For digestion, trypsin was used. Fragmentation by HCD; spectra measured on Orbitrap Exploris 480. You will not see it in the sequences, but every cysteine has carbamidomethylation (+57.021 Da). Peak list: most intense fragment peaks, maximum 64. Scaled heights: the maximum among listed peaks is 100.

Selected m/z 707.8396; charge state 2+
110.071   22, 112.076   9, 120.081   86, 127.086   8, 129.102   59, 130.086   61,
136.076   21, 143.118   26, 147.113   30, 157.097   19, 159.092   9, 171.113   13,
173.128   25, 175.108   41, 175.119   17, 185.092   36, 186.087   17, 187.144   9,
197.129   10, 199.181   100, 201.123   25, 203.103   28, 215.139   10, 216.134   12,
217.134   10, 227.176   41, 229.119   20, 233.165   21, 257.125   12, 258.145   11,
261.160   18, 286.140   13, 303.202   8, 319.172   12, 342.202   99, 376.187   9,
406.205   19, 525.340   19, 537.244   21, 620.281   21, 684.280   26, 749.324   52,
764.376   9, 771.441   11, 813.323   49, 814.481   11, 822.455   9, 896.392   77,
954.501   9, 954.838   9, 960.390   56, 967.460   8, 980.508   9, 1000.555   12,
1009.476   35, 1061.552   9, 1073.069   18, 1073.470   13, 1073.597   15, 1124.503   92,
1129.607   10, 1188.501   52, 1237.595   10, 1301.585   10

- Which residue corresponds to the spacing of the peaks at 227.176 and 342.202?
  Gap of 115.026 observed, consistent with residue mass 115.027 for aspartate (D).

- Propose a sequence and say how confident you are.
  ILDLFEM[Oxidation]MSGSR [good, 95%]; alternatively ILDLFEMM[Oxidation]SGSR [speculative, 5%]

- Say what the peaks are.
  - imm(F), 120.08
- y1, 175.12
- a2, 199.18
- b2, 227.18
- y3, 319.17
- b3, 342.20
- internal-DLF, 376.19
- y4, 406.21
- y5, 537.24
- y6-CH4SO, 620.28
- y6, 684.28
- y7-CH4SO, 749.32
- y7, 813.32
- y8-CH4SO, 896.39
- y8, 960.39
- b8, 1009.48
- y9, 1073.47
- y10-CH4SO, 1124.50
- y10, 1188.50
- y11-CH4SO, 1237.60
- y11, 1301.59

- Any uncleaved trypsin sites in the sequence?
  None present.

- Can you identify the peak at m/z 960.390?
  Identity of m/z 960.390: y8 - the last 8 residues (FEMMSGSR), charge 1+.

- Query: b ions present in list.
  b2, b3 and b8.

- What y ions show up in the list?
  y1, y3, y4, y5, y6, y7, y8, y9, y10 and y11.